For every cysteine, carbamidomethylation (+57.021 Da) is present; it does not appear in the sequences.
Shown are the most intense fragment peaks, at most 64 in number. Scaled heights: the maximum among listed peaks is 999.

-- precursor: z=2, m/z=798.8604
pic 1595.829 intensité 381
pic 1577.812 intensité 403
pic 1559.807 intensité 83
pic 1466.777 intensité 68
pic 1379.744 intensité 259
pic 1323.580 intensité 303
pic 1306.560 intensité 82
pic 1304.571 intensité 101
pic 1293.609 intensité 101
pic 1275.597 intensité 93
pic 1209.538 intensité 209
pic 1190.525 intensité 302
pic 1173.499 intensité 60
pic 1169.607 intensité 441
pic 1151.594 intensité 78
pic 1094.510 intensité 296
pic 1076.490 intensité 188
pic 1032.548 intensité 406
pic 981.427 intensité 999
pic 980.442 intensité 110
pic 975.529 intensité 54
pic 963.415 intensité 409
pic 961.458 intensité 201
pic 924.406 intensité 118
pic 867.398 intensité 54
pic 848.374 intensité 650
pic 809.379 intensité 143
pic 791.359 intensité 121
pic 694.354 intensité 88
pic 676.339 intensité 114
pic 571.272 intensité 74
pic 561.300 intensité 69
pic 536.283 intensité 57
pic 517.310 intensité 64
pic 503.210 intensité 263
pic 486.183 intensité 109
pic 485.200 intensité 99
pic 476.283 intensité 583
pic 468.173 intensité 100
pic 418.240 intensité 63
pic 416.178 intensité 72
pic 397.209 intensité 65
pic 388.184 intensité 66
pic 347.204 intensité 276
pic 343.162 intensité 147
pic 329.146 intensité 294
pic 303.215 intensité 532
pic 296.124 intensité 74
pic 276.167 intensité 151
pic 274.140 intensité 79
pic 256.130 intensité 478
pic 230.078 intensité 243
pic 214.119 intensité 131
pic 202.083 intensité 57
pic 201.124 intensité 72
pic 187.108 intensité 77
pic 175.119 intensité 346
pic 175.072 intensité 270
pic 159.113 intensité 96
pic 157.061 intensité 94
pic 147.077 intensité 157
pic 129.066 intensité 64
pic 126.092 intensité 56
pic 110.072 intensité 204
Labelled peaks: nothing assigned
Peptide: no confident match

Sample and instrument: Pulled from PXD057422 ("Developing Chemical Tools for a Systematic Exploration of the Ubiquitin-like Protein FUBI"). Organism of origin: Homo sapiens. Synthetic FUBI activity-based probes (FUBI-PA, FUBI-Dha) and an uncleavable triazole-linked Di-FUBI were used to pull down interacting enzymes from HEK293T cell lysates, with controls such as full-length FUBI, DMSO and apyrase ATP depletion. Recorded for this sample: strain: HEK293T; material: cell lysate pulldown; extract: neutravidin affinity pulldown. The digesting enzyme was trypsin. Data acquired on Orbitrap Exploris 480. Charge deconvolution was applied to those fragments whose charge was readable.